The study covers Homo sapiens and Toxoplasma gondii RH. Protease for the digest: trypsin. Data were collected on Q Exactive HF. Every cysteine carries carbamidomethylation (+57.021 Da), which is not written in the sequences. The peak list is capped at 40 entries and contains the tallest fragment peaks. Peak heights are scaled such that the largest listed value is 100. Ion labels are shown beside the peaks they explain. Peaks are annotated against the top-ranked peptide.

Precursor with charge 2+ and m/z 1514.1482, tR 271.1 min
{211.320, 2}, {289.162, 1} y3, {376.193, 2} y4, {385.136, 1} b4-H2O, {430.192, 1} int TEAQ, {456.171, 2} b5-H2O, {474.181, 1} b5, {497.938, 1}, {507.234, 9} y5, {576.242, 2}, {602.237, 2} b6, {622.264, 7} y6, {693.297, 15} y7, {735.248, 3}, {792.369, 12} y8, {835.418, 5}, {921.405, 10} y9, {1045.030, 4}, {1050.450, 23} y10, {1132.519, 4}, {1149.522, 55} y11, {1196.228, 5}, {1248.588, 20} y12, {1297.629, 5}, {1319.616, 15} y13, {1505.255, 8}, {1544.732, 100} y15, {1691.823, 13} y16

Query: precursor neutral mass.
By the relation M = (m/z − 1.00728) × 2, M is 3026.282 Da.

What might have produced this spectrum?
GDTEAQSGTGDDSDFPQAVVEEVADMSGGR
Assignment confidence: 99%

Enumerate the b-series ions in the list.
b5 and b6.